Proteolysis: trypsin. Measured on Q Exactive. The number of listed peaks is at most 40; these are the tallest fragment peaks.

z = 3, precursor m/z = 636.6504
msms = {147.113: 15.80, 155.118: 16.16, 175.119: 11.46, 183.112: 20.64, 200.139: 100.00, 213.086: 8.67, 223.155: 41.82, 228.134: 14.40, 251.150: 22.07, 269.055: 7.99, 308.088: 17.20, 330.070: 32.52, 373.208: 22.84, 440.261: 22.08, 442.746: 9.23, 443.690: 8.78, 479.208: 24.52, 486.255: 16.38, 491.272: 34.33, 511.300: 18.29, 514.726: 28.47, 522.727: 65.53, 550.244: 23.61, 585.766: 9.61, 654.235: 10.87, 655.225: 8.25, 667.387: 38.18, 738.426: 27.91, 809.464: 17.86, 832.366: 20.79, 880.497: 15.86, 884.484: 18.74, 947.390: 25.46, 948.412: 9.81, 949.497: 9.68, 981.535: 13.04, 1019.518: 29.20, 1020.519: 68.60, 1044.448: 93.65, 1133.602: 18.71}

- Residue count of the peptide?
  20 residues long.

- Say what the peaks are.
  [(200.139, "b2"), (667.387, "y7"), (514.726, "b10^2"), (738.426, "y8"), (479.208, "b9^2"), (550.244, "b11^2"), (440.261, "y4"), (183.112, "b2-NH3"), (511.300, "y5"), (809.464, "y9"), (880.497, "y10"), (175.119, "y1"), (585.766, "b12^2"), (443.690, "b8^2")]

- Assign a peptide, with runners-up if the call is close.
  1. KAAHDTDM(ox)AAAAAGVAPAPR, high, 98%
Likely co-fragmented peptide: NLPDDENTPEK, 2+, precursor 636.29. Ions: y1 147.113, b2 228.134, y3 373.208, y7 832.366, y8 947.390, y9 1044.448